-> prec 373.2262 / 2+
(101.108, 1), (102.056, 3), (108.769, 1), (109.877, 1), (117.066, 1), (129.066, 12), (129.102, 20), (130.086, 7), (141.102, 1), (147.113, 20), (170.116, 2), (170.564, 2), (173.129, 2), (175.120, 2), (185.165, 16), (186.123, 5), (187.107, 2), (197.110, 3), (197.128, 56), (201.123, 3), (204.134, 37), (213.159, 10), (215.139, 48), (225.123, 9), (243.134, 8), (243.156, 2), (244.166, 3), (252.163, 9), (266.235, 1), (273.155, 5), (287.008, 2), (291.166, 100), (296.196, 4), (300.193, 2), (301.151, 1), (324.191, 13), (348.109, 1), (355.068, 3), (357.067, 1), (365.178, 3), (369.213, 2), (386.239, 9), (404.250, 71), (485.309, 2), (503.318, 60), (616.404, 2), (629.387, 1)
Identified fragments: 147.11 y(1) +K, 204.13 y(2) +G, 291.17 y(3) +S, 404.25 y(4) +L, 503.32 y(5) +V, 252.16 y(5) 2+, 616.40 y(6) +I, 243.13 b(2) +EI, 129.10 y(1)-H2O, 130.09 y(1)-NH3, 186.12 y(2)-H2O, 187.11 y(2)-NH3, 273.16 y(3)-H2O, 386.24 y(4)-H2O, 485.31 y(5)-H2O, 243.16 y(5)-H2O 2+, 300.19 y(6)-NH3 2+, 225.12 b(2)-H2O, 324.19 b(3)-H2O, 102.06 a(1), 215.14 a(2), 173.13 LS-CO internal, 185.17 IV-CO internal, 201.12 LS internal, 213.16 IV internal, 101.11 imm K
Putative peptide: EIVLSGK (prob. 99%)
Elemental formula: C33H60N8O11
Matched intensity: 82%
Backbone bonds with an ion: 6 of 6
Species: Marchantia polymorpha
Order not fixed by the main ion series: none

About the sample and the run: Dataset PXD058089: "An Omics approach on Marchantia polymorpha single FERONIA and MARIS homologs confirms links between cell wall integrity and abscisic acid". Sample: Marchantia polymorpha. Experimental condition: run type: fraction series; material: thallus with rhizoids; pooled conditions: Tak-1, Tak-2, Mpfer-1, Mpmri-1; extract: strong cation exchange fractionation; fraction: SCX fraction 5. Proteins were cut into peptides with trypsin. Measured on Q Exactive Plus (HCD).